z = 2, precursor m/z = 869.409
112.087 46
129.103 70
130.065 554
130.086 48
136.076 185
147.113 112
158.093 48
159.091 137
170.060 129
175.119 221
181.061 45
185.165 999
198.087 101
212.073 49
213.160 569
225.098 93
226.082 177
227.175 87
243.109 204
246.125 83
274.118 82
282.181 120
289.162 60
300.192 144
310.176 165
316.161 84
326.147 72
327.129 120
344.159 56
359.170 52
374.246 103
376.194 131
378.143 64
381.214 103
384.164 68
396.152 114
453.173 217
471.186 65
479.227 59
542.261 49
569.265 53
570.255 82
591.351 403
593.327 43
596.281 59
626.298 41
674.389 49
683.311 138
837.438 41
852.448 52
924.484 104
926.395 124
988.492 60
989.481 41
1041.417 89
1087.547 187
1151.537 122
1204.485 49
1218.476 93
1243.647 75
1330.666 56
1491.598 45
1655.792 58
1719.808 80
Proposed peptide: QNTSGVYSYM(ox)PLAYK (confidence 99%)
Mods: oxidation on M10
Calculated monoisotopic mass: 1736.8080 Da
Matched intensity: 34%
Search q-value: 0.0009
Protein: Proline--tRNA ligase (proS, O31755)
Organism: Bacillus subtilis
Labelled peaks:
112.087 46 = unassigned
129.103 70 = y1-H2O
130.065 554 = unassigned
130.086 48 = y1-NH3
136.076 185 = imm(Y)
147.113 112 = y1
158.093 48 = unassigned
159.091 137 = unassigned
170.060 129 = unassigned
175.119 221 = unassigned
181.061 45 = unassigned
185.165 999 = unassigned
198.087 101 = unassigned
212.073 49 = unassigned
213.160 569 = unassigned
225.098 93 = b2-H2O
226.082 177 = b2-NH3
227.175 87 = unassigned
243.109 204 = b2
246.125 83 = unassigned
274.118 82 = unassigned
282.181 120 = int(PLA)
289.162 60 = unassigned
300.192 144 = unassigned
310.176 165 = y2
316.161 84 = a3
326.147 72 = b3-H2O
327.129 120 = b3-NH3
344.159 56 = b3
359.170 52 = unassigned
374.246 103 = unassigned
376.194 131 = unassigned
378.143 64 = unassigned
381.214 103 = y3
384.164 68 = unassigned
396.152 114 = unassigned
453.173 217 = unassigned
471.186 65 = b5-NH3
479.227 59 = unassigned
542.261 49 = unassigned
569.265 53 = b6-H2O
570.255 82 = b6-NH3
591.351 403 = y5
593.327 43 = unassigned
596.281 59 = unassigned
626.298 41 = unassigned
674.389 49 = y6-CH4SO
683.311 138 = unassigned
837.438 41 = unassigned
852.448 52 = unassigned
924.484 104 = y8-CH4SO
926.395 124 = unassigned
988.492 60 = unassigned
989.481 41 = unassigned
1041.417 89 = unassigned
1087.547 187 = y9-CH4SO
1151.537 122 = y9
1204.485 49 = unassigned
1218.476 93 = unassigned
1243.647 75 = unassigned
1330.666 56 = y12-CH4SO
1491.598 45 = unassigned
1655.792 58 = unassigned
1719.808 80 = unassigned

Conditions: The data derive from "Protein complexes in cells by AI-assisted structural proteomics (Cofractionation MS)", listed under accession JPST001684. The sample analysed here came from Bacillus subtilis subsp. subtilis str. 168. Sample details: strain: 168. Protease used: trypsin. Instrument: Q Exactive.